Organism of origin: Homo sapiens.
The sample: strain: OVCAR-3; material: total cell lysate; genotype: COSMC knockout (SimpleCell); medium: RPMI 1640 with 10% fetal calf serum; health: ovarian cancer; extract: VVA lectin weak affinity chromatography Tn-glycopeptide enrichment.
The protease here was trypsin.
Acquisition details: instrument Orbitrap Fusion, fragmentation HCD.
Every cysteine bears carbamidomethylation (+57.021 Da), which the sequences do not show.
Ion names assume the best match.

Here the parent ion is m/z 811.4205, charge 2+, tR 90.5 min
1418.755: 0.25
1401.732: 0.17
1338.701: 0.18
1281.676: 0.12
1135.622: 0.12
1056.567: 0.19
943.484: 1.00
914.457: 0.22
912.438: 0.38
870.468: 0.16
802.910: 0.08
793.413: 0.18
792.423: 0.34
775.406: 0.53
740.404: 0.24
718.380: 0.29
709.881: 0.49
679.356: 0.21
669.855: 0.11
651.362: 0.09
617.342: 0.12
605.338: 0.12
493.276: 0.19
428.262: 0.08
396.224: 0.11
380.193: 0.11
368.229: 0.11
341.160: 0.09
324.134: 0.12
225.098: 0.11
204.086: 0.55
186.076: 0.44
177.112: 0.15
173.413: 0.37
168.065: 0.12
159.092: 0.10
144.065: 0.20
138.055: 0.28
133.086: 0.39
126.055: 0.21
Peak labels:
y8: 943.484
y5: 718.380
b7: 679.356
y9: 1056.567
internal PGPGAL: 493.276
y13: 1338.701
y12: 1281.676
y13^2: 669.855
internal PGPGA: 380.193
Imm-W: 159.092
b3: 341.160
a7: 651.362
y4: 428.262
p-17^2: 802.910
Leading candidate: WPGPGALPGAS[HexNAc]PGVR [doubtful]
Observed mass: 1620.826 Da